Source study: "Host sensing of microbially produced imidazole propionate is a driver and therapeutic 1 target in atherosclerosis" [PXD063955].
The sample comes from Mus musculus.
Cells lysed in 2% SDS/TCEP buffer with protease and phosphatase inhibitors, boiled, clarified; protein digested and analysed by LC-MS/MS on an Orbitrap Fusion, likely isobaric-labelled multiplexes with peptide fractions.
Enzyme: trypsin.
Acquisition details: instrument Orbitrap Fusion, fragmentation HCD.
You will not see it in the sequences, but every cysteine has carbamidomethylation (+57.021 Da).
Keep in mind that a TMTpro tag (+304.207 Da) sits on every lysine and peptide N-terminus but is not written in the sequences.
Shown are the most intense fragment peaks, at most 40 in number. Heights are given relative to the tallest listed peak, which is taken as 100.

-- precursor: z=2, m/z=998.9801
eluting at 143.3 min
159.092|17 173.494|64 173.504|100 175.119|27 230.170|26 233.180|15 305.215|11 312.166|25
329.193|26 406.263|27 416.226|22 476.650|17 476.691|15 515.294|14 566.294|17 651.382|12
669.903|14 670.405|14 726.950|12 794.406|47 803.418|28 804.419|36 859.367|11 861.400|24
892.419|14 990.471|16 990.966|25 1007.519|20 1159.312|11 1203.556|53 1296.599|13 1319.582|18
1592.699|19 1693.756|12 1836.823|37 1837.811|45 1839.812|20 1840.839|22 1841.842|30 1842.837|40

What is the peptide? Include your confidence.
TCIDVNECWVSPGR (confidence 99%)

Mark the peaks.
W immonium	159.09
y1	175.12
tag ion	305.22
y3-NH3	312.17
y3	329.19
b1	406.26
y4	416.23
y5	515.29
b2	566.29
a3	651.38
b4	794.41
y7	861.40
parent-NH3++	990.47
parent-NH3++ M+1	990.97
b6	1007.52
y10	1203.56
b8	1296.60

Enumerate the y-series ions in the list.
y1, y3, y4, y5, y7 and y10.